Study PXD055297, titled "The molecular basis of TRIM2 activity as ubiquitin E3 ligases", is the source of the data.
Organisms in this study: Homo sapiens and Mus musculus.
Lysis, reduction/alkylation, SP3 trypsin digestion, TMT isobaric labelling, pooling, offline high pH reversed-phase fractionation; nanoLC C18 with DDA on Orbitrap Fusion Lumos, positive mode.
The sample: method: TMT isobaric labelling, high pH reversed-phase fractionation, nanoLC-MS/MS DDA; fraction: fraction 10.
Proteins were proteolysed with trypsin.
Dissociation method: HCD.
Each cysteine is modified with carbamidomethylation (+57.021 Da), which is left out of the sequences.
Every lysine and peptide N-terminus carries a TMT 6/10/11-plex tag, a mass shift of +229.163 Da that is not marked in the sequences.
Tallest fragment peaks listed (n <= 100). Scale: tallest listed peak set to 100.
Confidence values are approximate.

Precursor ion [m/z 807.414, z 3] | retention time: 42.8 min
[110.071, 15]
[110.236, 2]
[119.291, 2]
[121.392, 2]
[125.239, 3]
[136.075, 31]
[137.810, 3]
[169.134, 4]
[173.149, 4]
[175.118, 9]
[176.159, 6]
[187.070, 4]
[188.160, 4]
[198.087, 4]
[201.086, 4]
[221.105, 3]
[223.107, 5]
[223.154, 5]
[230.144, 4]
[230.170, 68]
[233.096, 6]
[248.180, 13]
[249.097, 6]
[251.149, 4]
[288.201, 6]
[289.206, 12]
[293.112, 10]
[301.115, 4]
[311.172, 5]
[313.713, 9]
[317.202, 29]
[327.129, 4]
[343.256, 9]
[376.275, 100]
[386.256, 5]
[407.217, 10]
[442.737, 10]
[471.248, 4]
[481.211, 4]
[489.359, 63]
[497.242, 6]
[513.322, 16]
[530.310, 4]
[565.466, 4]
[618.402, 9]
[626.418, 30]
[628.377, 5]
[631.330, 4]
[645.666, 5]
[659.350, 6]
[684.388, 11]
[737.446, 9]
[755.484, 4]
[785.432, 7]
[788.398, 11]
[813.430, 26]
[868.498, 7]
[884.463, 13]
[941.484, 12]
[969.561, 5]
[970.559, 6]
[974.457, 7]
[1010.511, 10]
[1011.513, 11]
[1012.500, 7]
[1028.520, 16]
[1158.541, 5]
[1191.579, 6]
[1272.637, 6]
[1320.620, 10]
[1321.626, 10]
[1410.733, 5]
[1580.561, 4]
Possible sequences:
- SPVNGEAGSYEMTNQHIK	99%
Mods: only the fixed ones
Elemental formula: C98[13C]8H168N26[15N]2O34S
Bond coverage: 13 of 17
Fragment annotation: {"immonium H": 110.071, "immonium Y": 136.075, "internal GE": 187.070, "internal EA": 201.086, "internal HI-CO": 223.154, "cleaved tag": 230.170, "internal MT": 233.096, "internal HI": 251.149, "a1": 289.206, "internal YE": 293.112, "internal NGE": 301.115, "internal PVN": 311.172, "y3²⁺": 313.713, "b1": 317.202, "y1": 376.275, "a2": 386.256, "internal TNQH": 481.211, "y2": 489.359, "b3": 513.322, "y3": 626.418, "b5": 684.388, "y4-NH3": 737.446, "a6": 785.432, "b6": 813.430, "b7": 884.463, "b8": 941.484, "y6": 969.561, "b9-H2O": 1010.511, "b9-H2O isotope": 1011.513, "b9": 1028.520, "b10": 1191.579, "b11": 1320.620, "b11 isotope": 1321.626}